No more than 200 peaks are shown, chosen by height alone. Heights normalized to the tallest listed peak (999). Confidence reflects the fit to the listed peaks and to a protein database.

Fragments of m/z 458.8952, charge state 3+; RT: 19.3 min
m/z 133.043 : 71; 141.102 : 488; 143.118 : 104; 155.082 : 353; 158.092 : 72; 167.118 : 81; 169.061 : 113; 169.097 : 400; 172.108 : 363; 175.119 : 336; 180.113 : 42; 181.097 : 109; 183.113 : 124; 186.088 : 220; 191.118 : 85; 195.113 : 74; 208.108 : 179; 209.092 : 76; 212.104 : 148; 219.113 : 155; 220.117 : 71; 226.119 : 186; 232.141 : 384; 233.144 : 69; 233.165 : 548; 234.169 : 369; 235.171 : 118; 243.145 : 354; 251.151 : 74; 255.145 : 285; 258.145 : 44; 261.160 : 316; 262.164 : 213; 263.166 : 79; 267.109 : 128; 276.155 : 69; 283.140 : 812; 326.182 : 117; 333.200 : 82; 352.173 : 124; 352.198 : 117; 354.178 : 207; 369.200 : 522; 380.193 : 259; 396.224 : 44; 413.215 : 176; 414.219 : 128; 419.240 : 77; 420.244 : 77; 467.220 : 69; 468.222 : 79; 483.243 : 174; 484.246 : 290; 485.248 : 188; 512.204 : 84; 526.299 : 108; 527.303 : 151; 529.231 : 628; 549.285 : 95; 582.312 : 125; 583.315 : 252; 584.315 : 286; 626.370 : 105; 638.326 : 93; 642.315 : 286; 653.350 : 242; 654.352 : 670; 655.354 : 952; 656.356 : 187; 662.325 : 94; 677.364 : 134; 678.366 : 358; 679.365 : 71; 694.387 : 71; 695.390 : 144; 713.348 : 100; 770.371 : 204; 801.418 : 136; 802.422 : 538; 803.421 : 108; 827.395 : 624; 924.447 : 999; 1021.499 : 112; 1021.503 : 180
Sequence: APGQPPGGALC[Carbamidomethyl]HGR
Probability correct: 99%
Modifications: carbamidomethylation on C11
Formula: C57H91N21O17S
Monoisotopic mass: 1373.6623 Da
Precursor error: +1.1 ppm
Bonds covered: 12 of 13
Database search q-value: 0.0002
Taxon: Equus caballus
Residues the ladder does not order: A1-P2
Ion assignments:
* 133.043 = C(cam) immonium
* 141.102 = a2
* 158.092 = y1-NH3
* 169.097 = b2
* 175.119 = y1
* 186.088 = internal-GGA
* 208.108 = b3-H2O
* 212.104 = internal-PGG
* 226.119 = b3
* 232.141 = y2
* 233.144 = y2+i
* 283.140 = internal-PGQ
* 326.182 = a4
* 352.173 = y3-NH3
* 354.178 = b4
* 369.200 = y3
* 380.193 = internal-PGQP
* 396.224 = internal-PGGAL
* 512.204 = y4-NH3
* 529.231 = y4
* 642.315 = y5
* 662.325 = b8
* 713.348 = y6
* 770.371 = y7
* 827.395 = y8
* 924.447 = y9
* 1021.499 = y10

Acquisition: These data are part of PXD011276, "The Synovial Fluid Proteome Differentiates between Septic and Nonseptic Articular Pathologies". In terms of species, the sample is from Equus caballus. Recorded for this sample: material: synovial fluid; health: osteochondrosis; extract: ProteoMiner low-abundance protein enrichment, on-bead tryptic digest. The sample was digested using trypsin. Measurements were performed with Q Exactive as the instrument.